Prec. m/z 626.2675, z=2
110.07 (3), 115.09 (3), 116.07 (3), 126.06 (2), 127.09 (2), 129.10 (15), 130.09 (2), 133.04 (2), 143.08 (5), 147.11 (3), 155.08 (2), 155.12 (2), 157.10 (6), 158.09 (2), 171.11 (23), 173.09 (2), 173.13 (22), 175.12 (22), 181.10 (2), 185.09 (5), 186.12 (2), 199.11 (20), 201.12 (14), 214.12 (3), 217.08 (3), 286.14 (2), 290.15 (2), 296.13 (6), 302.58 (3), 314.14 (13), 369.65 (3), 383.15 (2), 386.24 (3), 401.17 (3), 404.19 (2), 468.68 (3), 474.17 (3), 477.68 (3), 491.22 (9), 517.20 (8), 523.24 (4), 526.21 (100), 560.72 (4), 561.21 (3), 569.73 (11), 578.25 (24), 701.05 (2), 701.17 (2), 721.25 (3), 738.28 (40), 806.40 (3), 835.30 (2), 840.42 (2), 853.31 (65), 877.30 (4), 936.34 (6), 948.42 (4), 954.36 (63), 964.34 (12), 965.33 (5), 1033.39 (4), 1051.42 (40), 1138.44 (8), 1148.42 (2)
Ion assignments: imm. C(cam) at 133.04; int. SP-CO at 157.10; y1-NH3 at 158.09; int. PT-CO at 171.11; a2 at 173.13; y1 at 175.12; int. PT-H2O at 181.10; int. SP at 185.09; int. PT at 199.11; b2 at 201.12; int. TD at 217.08; int. SPT at 286.14; y2 at 290.15; int. PTD-H2O at 296.13; int. PTD at 314.14; y6 2+ at 369.65; int. SPTD at 401.17; y3 at 404.19; y8-H2O 2+ at 468.68; int. PTDC[Carbamidomethyl] at 474.17; y8 2+ at 477.68; y4 at 491.22; y9-H2O 2+ at 517.20; y9 2+ at 526.21; y10-H2O 2+ at 560.72; y10-NH3 2+ at 561.21; y10 2+ at 569.73; y5 at 578.25; y6-NH3 at 721.25; y6 at 738.28; y7-H2O at 835.30; y7 at 853.31; y8 at 954.36; y9 at 1051.42; y10 at 1138.44
Proposed peptide: ISPTDC[Carbamidomethyl]SSNDR (secure)
Modified residues: carbamidomethylation on C6
Calculated mass: 1250.5197 Da
Precursor error: +0.6 ppm
Stretches of unproven order: none

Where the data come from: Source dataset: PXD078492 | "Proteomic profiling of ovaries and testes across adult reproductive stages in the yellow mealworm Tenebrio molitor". The sample comes from Tenebrio molitor. Digestion enzyme: trypsin. How were the spectra acquired? On Q Exactive HF, using HCD.